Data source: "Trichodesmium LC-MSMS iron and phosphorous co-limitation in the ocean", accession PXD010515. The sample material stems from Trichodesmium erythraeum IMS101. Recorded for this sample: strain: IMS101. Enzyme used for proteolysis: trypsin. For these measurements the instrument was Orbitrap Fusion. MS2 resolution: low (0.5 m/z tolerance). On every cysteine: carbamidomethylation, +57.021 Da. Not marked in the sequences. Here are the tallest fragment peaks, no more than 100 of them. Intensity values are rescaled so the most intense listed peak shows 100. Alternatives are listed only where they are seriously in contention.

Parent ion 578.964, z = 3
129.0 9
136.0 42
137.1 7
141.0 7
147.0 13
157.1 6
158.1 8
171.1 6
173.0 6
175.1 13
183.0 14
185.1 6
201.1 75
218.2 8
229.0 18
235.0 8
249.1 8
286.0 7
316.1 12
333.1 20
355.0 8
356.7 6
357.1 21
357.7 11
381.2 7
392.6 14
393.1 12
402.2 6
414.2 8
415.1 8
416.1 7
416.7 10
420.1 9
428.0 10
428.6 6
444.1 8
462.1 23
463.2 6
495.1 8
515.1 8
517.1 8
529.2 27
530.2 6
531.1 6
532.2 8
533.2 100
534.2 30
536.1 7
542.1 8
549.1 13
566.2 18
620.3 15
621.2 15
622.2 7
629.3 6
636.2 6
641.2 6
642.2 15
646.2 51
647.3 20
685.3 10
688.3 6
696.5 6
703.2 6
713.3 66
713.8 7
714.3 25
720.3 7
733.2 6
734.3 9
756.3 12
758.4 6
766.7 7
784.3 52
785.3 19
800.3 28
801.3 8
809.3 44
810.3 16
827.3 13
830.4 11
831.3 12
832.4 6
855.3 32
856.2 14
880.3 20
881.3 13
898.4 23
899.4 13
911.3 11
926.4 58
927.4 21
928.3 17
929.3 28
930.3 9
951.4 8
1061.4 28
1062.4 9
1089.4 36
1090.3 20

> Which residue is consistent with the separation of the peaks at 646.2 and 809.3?
Measured gap 163.1 versus residue mass 163.1: a match to tyrosine (Y).

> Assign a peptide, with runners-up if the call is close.
RENEIAAAAYIAETGR (99%)

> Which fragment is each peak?
533.2 y5 | 201.1 b3(2+) | 713.3 b6 | 926.4 b9 | 784.3 b7 | 646.2 y6 | 809.3 y7 | 136.0 immonium Y | 1089.4 b10 | 855.3 b8 | 534.2 y5 isotope | 529.2 b4 | 462.1 y4 | 927.4 b9 isotope | 357.1 b6(2+) | 333.1 y3 | 880.3 y8 | 1090.3 b10 isotope | 647.3 y6 isotope | 785.3 b7 isotope | 810.3 y7 isotope | 642.2 b5 | 856.2 b8 isotope | 392.6 b7(2+) | 175.1 y1 | 881.3 y8 isotope | 756.3 a7 | 316.1 y3-17 | 428.0 b8(2+) | 685.3 a6 | 129.0 a1 | 515.1 y5-18 | 444.1 y4-18 | 951.4 y9 | 286.0 b2 | 536.1 b10-18(2+) | 157.1 y1-18 | 463.2 y4 isotope | 530.2 b4 isotope

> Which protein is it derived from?
HAD-superfamily hydrolase, subfamily IA, variant 3 (Tery_4662, Q10VU4), residues 77 to 92.

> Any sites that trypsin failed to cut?
Cleavage was missed after R1, for a total of 1.

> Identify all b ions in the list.
b2, b3, b4, b5, b6, b7, b8, b9 and b10.

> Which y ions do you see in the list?
y1, y3, y4, y5, y6, y7, y8 and y9.